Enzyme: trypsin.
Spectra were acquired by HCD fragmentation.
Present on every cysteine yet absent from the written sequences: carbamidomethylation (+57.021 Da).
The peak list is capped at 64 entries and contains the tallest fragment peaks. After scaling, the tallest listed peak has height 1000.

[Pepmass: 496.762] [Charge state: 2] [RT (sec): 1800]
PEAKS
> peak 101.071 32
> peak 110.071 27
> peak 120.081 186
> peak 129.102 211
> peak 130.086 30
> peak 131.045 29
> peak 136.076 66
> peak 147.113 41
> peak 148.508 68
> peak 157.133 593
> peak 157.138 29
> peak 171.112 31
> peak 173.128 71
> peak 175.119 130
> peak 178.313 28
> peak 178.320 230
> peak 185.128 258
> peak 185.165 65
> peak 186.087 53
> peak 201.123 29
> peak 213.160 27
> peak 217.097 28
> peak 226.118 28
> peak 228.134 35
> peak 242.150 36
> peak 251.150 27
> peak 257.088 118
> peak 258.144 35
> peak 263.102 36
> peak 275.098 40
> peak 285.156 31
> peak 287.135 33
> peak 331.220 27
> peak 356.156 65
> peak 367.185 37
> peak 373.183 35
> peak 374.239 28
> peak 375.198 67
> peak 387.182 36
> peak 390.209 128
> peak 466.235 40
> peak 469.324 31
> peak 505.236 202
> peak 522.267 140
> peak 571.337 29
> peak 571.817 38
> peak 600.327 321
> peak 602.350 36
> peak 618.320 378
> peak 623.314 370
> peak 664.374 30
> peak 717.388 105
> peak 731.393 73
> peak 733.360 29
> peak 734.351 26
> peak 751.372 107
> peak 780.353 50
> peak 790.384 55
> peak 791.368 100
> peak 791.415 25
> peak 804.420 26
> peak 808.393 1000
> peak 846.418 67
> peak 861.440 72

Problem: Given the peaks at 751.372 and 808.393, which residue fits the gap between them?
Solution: A difference of 57.021 is observed; it matches glycine (G), residue mass 57.021.

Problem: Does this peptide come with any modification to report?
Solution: No, none.

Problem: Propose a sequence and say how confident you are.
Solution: ALGQTFAER, 99%

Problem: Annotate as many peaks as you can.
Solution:
175.119 → y1
375.198 → y3
522.267 → y4
623.314 → y5
751.372 → y6
808.393 → y7
185.128 → b2
242.150 → b3
618.320 → b6
287.135 → y2-NH3
505.236 → y4-NH3
733.360 → y6-H2O
734.351 → y6-NH3
367.185 → y6-H2O++
790.384 → y7-H2O
791.368 → y7-NH3
157.133 → a2
171.112 → internal LG
186.087 → internal GQ
101.071 → immonium Q
120.081 → immonium F

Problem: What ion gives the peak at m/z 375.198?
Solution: m/z 375.198, ion y3, the last 3 residues (AER), charge 1+.

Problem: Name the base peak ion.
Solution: m/z 808.393 is assigned as y7, that is, the last 7 residues (GQTFAER), charge 1+.